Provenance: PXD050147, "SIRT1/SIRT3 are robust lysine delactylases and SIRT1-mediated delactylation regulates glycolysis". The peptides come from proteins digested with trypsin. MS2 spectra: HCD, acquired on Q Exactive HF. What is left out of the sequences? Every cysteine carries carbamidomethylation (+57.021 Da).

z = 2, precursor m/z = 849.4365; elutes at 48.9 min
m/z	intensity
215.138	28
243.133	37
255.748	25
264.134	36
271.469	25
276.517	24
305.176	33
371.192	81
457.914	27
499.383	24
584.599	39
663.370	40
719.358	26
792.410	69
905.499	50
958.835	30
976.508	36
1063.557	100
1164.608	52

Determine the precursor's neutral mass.
Neutral mass = 2 × (m/z − 1.00728) = 1696.858 Da.

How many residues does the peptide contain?
The peptide has 15 residues.

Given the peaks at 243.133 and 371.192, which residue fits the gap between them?
Peak-to-peak difference 128.059; matches glutamine (Q), residue mass 128.059.

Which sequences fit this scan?
1) LEQYTSAIEGTK(+72.02)SAK [0.85]

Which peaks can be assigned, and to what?
y3 = 305.176, y6 = 663.370, y7 = 792.410, y8 = 905.499, y10 = 1063.557, y11 = 1164.608, b2 = 243.133, b3 = 371.192, y13-H2O 2+ = 719.358, a2 = 215.138

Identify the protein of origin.
Caldesmon (CALD1, Q05682), residues 679 to 693.